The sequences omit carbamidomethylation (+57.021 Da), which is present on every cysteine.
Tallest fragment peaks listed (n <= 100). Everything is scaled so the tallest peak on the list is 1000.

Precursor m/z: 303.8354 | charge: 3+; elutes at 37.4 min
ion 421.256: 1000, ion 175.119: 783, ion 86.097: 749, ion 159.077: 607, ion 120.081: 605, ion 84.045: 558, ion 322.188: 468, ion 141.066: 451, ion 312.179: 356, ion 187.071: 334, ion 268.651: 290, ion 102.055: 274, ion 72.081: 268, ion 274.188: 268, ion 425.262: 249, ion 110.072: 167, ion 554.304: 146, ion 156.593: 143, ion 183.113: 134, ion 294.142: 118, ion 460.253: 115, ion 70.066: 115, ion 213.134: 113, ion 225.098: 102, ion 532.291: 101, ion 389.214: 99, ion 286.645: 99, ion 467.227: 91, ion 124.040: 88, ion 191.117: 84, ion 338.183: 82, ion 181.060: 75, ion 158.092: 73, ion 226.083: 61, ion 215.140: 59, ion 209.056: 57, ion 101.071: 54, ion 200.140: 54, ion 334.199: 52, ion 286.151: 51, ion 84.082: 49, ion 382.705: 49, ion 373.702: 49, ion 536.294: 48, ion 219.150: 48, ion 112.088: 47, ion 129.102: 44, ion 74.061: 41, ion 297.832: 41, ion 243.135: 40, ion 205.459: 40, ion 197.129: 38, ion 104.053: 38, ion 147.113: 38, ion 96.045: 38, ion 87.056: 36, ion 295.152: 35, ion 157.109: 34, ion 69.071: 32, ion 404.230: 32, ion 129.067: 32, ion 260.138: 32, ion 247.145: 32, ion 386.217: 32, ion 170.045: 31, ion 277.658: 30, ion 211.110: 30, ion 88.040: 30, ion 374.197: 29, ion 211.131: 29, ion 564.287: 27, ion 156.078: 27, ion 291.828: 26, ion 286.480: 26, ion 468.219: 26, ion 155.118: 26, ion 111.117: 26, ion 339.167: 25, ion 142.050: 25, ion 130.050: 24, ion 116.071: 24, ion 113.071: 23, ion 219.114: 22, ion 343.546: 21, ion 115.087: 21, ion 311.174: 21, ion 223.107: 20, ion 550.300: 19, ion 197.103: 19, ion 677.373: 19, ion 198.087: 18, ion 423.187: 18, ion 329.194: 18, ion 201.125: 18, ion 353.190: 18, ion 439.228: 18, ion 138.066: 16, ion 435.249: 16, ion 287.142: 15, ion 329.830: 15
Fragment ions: y1 175.12, y2 312.18, y2(2+) 156.59, y3 425.26, y3(2+) 213.13, y4 554.30, y4(2+) 277.66, y5(2+) 334.20, y1-H2O 157.11, y1-NH3 158.09, y2-NH3 295.15, y4-H2O 536.29, y4-H2O(2+) 268.65, y6-NH3(2+) 382.71, b2-H2O 225.10, b2-NH3 226.08, b3-H2O 338.18, b3-NH3 339.17, b4-H2O 467.23, a1 101.07, parent-H2O(3+) 297.83, E-H2O immonium 84.05, L/I immonium 86.10, N immonium 87.06, E immonium 102.06, H immonium 110.07, R-NH3 immonium 112.09
Best candidate: QNLEIHR
P(correct): 0.99
Not ruled out: -
Modified residues: none
Chemical formula: C38H64N14O12
Error: +1.7 ppm
Share of listed intensity explained: 41%
Observed mass: 908.484 Da
Residues the ladder does not order: Q1-N2

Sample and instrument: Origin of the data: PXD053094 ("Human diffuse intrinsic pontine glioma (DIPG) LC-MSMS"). The biological source of the sample is Homo sapiens. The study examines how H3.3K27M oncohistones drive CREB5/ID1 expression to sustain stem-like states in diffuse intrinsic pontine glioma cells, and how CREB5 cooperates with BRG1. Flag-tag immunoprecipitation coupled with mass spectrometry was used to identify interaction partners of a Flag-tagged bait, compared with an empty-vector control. Recorded for this sample: material: anti-Flag immunoprecipitate from whole-cell lysate; extract: Flag affinity pull-down, SDS-PAGE gel bands. enzyme=trypsin. Note that the data were acquired on Q Exactive HF with HCD fragmentation.